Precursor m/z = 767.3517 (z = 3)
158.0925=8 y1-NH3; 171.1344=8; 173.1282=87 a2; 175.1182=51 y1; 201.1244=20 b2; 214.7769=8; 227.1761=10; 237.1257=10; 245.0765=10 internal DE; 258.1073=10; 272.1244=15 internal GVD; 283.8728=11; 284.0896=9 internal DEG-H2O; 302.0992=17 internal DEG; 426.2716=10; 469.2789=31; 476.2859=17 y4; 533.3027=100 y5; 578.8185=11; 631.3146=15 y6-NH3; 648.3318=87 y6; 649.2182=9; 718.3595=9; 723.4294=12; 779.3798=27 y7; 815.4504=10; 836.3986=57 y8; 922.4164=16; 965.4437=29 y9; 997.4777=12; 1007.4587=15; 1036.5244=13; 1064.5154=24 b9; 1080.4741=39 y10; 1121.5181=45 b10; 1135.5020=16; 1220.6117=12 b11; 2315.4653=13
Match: SIQEYRDTAGVDEGMN[+0.9840]GLSTR
Estimated confidence: 0.98
Modified residues: deamidation on N16
Formula: C93H150N28O38S
Monoisotopic mass: 2299.0387 Da
Cleavages seen: 11 of 20
Observed mass: 2299.033 Da
Residues the ladder does not order: S1-I2, Q3-A9, L18-T20

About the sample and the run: Digest: trypsin. The peptide ions were fragmented by HCD; the mass spectrometer was Q Exactive.